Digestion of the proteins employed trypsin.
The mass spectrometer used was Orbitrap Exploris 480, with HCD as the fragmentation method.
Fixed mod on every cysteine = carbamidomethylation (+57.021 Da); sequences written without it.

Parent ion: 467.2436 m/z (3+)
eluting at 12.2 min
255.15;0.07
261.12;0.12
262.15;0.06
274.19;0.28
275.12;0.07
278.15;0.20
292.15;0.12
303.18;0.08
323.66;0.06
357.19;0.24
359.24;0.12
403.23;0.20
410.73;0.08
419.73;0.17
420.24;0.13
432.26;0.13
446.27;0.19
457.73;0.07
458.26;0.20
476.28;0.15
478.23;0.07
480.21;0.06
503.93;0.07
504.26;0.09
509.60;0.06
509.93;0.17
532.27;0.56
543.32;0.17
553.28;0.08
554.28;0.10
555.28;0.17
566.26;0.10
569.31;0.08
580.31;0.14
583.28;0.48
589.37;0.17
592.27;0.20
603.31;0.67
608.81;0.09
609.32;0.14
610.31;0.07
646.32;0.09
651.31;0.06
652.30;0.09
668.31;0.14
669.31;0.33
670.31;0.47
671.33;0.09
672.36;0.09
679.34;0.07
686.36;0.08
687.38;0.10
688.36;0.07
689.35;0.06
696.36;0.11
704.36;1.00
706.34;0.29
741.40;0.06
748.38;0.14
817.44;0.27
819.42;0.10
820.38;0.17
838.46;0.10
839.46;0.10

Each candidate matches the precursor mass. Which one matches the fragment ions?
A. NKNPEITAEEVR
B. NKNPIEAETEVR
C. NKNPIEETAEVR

NKNPEITAEEVR, option A. Totals of matched b and y ions: 10 for A, 5 for B and 5 for C.

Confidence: secure, 99%
Peak labels: 274.19 [y2]; 292.15 [b5(2+)]; 357.19 [b3]; 403.23 [y3]; 532.27 [y4]; 566.26 [b5-17]; 583.28 [b5]; 603.31 [y5]; 679.34 [b6-17]; 696.36 [b6]; 704.36 [y6]; 817.44 [y7]